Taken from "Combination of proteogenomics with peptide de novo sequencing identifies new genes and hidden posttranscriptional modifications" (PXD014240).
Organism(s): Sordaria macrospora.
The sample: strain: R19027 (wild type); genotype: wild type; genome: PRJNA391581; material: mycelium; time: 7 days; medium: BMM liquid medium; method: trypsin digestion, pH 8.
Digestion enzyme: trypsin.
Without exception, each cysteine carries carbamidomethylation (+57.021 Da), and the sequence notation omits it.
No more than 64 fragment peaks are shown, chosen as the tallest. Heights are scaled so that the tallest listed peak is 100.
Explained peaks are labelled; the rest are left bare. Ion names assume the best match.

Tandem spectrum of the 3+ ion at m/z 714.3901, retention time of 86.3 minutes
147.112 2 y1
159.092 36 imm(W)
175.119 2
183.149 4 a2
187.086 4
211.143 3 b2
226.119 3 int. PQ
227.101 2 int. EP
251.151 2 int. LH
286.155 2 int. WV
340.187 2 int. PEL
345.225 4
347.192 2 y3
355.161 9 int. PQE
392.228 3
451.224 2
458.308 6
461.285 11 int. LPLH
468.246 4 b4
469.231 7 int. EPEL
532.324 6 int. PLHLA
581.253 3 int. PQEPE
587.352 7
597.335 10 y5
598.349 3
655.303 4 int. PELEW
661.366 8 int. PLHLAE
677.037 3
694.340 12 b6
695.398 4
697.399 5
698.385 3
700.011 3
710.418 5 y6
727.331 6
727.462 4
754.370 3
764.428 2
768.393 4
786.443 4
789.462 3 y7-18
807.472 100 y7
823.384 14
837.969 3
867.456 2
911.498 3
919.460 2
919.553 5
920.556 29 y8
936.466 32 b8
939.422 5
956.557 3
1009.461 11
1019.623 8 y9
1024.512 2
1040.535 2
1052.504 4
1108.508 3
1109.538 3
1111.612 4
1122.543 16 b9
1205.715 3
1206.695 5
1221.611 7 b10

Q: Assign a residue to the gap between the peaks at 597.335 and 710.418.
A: The gap is 113.083, which matches leucine or isoleucine (L/I), residue mass 113.084.

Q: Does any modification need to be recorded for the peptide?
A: No, there is none to report.

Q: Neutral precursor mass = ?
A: Using (m/z − 1.00728) × 3, the mass is 2140.148 Da.

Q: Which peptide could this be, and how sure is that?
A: {"IPQEPELEWVLPLHLAEK": "confident, 99%"}

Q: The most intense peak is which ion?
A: m/z 807.472, ion y7, the last 7 residues (PLHLAEK), charge 1+.